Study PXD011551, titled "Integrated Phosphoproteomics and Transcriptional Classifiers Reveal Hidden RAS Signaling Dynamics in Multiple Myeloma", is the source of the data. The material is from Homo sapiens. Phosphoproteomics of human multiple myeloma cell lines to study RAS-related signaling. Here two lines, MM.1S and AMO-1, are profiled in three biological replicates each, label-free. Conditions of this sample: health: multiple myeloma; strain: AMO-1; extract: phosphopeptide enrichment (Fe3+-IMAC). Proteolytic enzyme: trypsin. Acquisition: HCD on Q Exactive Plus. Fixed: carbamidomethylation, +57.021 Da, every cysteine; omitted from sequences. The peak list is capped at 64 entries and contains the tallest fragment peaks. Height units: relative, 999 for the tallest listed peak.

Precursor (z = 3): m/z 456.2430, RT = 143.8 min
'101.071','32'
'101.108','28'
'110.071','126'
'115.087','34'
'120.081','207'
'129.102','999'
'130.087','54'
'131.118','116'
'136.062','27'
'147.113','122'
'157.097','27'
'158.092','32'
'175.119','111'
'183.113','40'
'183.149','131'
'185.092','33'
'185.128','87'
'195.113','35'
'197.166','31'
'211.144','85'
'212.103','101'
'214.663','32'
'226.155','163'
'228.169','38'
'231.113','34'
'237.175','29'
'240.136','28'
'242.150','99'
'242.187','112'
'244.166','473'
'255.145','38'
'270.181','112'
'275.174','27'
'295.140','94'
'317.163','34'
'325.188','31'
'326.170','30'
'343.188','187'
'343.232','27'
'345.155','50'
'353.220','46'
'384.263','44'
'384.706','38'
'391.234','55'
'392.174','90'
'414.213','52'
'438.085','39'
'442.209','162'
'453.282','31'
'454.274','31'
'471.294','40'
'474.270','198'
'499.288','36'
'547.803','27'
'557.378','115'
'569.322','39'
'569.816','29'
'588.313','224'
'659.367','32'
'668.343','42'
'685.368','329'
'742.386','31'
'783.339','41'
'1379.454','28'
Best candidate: IKLQTPNT[Phospho]FPK, probability 99%
Molecular formula: C60H100N15O19P
Precursor error: +1.0 ppm
Intensity explained: 57%
Cleavages seen: 5 of 10
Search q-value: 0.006
Source protein: Nucleolar and coiled-body phosphoprotein 1 (NOLC1, Q14978)
Residues: 603-613
Protein's organism: Homo sapiens
Precursor neutral mass: 1365.707 Da
Order not fixed by the main ion series: I1-K2, L3-T5, P6-T8
Interpreted peaks: 147.11 is y1, 244.17 is y2, 391.23 is y3, 783.34 is y6, 392.17 is y6++, 242.19 is b2, 129.10 is y1-H2O, 130.09 is y1-NH3, 226.16 is y2-H2O, 474.27 is y4-H3PO4, 588.31 is y5-H3PO4, 685.37 is y6-H3PO4, 343.19 is y6-H3PO4++, 471.29 is internal KLQT, 101.07 is immonium Q, 101.11 is immonium K, 120.08 is immonium F